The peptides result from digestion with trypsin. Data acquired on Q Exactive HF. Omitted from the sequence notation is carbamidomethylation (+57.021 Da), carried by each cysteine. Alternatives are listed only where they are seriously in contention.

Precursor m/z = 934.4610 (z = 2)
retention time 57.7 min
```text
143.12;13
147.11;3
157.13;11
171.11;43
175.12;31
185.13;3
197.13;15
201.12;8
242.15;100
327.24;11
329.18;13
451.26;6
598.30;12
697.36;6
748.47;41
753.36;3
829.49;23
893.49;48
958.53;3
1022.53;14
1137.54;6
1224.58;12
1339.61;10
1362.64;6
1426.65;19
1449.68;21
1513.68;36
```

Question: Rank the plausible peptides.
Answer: GLAISSDSDEPVVM[Oxidation]YLR
Confidence: 0.99

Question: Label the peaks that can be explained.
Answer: 175.12 is y1 +R, 451.26 is y3 +YL, 598.30 is y4 +M[Oxidation], 697.36 is y5 +V, 893.49 is y7 +PV, 1022.53 is y8 +E, 1137.54 is y9 +D, 1224.58 is y10 +S, 1339.61 is y11 +D, 1426.65 is y12 +S, 1513.68 is y13 +S, 171.11 is b2 +GL, 242.15 is b3 +A, 829.49 is y7-CH4SO, 958.53 is y8-CH4SO, 1362.64 is y12-CH4SO, 1449.68 is y13-CH4SO, 143.12 is a2, 157.13 is internal LA-CO, 185.13 is internal LA, 197.13 is internal PV, 201.12 is internal IS

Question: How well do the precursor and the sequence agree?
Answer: Since the calculated m/z is 934.4589, the error works out to +2.2 ppm.

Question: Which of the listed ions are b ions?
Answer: b2 and b3.

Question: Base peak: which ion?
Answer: m/z 242.15 is assigned as b3, that is, the first 3 residues (GLA), charge 1+.

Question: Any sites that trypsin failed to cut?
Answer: None.